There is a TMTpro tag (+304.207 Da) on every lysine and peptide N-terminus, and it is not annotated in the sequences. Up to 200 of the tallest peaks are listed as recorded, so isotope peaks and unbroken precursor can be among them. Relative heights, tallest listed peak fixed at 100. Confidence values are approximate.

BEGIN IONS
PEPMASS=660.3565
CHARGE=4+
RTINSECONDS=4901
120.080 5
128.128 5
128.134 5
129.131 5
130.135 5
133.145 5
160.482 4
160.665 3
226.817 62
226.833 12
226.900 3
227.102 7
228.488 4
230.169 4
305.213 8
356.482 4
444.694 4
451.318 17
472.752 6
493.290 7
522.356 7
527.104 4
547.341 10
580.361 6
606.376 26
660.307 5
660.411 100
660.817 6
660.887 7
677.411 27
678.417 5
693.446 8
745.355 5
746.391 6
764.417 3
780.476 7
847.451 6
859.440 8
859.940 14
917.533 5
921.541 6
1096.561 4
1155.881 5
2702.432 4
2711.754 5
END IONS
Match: STLAPFPEMSELNHSLEK, 99%
Modifications: only the fixed ones
Chemical formula: C105[13C]14H190N24[15N]4O36S
Mass error: -0.0 ppm
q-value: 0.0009
Peaks accounted for: F immonium at 120.080, reporter at 128.128, reporter at 128.134, reporter at 129.131, reporter at 130.135, reporter at 133.145, int PE at 227.102, tag ion at 305.213, y1 at 451.318, b2 at 493.290, y2 at 580.361, b3 at 606.376, b4 at 677.411, b4 M+1 at 678.417, y3 at 693.446, y10++ at 746.391, y4 at 780.476, y12++ at 859.440, y12++ M+1 at 859.940, y5 at 917.533, b6 at 921.541

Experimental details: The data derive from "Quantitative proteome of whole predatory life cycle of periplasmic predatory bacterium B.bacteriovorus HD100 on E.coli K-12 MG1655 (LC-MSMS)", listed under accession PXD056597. This sample is of Bdellovibrio bacteriovorus HD100 origin. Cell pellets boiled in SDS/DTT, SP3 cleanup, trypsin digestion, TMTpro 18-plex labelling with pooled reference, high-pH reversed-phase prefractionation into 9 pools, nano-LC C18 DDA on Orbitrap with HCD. The peptides come from proteins digested with trypsin. The measurements were made on Orbitrap Fusion Lumos.